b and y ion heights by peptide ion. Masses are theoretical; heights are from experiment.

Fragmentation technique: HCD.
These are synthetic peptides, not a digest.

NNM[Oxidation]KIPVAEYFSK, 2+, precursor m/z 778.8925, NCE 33
<peaks>
147.113 = 260 = y1,
229.093 = 190 = b2,
234.145 = 190 = y2,
376.129 = 160 = b3,
381.213 = 110 = y3,
422.216 = 50 = y7++,
442.737 = 20 = b8++,
504.223 = 100 = b4,
507.258 = 30 = b9++,
544.277 = 140 = y4,
617.308 = 210 = b5,
673.319 = 70 = y5,
744.356 = 150 = y6,
813.429 = 30 = b7,
843.425 = 60 = y7,
884.466 = 20 = b8,
940.477 = 999 = y8,
1013.508 = 30 = b9,
1053.562 = 250 = y9,
1181.656 = 90 = y10
</peaks>

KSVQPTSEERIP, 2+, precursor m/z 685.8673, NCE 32
<peaks>
116.071 = 110 = y1,
216.134 = 70 = b2,
229.155 = 10 = y2,
315.203 = 70 = b3,
385.256 = 50 = y3,
443.261 = 90 = b4,
464.740 = 80 = y8++,
514.298 = 130 = y4,
528.770 = 20 = y9++,
571.794 = 140 = b10++,
628.336 = 100 = b11++,
643.341 = 20 = y5,
730.373 = 50 = y6,
831.421 = 90 = y7,
857.436 = 20 = b8,
928.473 = 999 = y8,
1056.532 = 170 = y9,
1155.600 = 70 = y10,
1242.632 = 150 = y11
</peaks>

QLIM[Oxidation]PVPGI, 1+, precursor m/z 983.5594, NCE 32
<peaks>
242.150 = 200 = b2,
286.176 = 999 = y3,
355.234 = 340 = b3,
385.245 = 30 = y4,
482.297 = 150 = y5,
502.269 = 450 = b4,
599.322 = 60 = b5,
629.333 = 100 = y6,
698.391 = 290 = b6
</peaks>

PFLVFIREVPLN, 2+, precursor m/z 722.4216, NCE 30
<peaks>
133.061 = 200 = y1,
245.128 = 999 = b2,
246.145 = 60 = y2,
343.198 = 859 = y3,
358.213 = 779 = b3,
442.266 = 40 = y4,
457.281 = 180 = b4,
501.792 = 150 = b8++,
551.326 = 220 = b9++,
599.853 = 210 = b10++,
600.361 = 100 = y10++,
604.349 = 80 = b5,
717.433 = 40 = b6,
727.410 = 160 = y6,
840.494 = 210 = y7,
873.535 = 50 = b7,
987.562 = 769 = y8,
1002.577 = 180 = b8,
1086.631 = 569 = y9,
1101.646 = 899 = b9,
1199.715 = 559 = y10,
1311.782 = 140 = b11,
1346.783 = 150 = y11
</peaks>